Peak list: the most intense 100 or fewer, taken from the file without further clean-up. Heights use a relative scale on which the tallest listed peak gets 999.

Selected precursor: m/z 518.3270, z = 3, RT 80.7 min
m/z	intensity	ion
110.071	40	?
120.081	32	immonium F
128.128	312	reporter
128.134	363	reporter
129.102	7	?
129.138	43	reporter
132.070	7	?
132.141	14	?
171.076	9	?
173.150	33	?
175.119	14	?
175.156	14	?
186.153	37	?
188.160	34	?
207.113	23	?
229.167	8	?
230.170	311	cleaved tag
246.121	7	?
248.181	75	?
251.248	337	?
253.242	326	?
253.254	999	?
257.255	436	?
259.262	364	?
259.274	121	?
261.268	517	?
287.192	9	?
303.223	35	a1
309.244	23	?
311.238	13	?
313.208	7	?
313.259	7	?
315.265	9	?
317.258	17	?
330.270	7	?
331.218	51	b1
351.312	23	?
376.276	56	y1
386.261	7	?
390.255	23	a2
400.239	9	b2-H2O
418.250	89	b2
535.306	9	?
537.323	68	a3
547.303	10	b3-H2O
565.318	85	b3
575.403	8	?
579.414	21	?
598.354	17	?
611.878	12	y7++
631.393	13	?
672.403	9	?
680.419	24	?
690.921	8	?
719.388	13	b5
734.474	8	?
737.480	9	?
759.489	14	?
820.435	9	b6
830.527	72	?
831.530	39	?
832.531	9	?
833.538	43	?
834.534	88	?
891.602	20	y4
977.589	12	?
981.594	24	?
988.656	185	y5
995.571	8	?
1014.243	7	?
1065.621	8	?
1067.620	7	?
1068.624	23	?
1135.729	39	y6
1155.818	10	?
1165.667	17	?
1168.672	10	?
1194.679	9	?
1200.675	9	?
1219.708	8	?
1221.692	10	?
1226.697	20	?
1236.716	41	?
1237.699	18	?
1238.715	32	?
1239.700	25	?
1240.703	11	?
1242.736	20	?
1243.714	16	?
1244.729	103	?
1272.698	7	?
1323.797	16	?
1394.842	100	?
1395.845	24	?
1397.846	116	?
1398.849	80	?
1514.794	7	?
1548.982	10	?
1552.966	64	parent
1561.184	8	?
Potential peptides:
  [TMT6plex]-TSFPGTK[TMT6plex]K[TMT6plex], probability 90%
Mods: a TMT 6/10/11-plex tag on the N-terminus, a TMT 6/10/11-plex tag on K7 and a TMT 6/10/11-plex tag on K8
Chemical formula: C63[13C]12H124N13[15N]3O18
Monoisotopic mass: 1551.9593 Da
From protein: Elongation factor 1-beta (MGAL_10B089654, A0A8B6H785)
Measured neutral mass: 1551.959 Da

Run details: The sample derives from Mytilus galloprovincialis. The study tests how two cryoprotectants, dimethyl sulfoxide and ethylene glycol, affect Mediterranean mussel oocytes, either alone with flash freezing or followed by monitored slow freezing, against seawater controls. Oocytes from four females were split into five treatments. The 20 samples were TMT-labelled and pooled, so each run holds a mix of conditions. Proteolysis: trypsin. Acquired on LTQ Orbitrap Elite.